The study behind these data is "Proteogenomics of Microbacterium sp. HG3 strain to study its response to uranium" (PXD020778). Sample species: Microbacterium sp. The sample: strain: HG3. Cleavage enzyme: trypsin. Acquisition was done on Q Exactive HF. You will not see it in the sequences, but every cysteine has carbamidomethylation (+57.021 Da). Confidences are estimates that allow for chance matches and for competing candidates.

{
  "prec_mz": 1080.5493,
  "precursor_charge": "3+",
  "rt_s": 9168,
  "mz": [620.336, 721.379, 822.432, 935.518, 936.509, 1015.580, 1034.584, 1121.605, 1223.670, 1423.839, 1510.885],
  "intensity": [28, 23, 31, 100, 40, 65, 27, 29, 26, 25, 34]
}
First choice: ASADILNDQFLNMDLGDLATSVITTATSSVR (60%)
Fragment assignments: 620.336 y_6, 721.379 y_7, 822.432 y_8, 935.518 y_9, 1034.584 y_10, 1121.605 y_11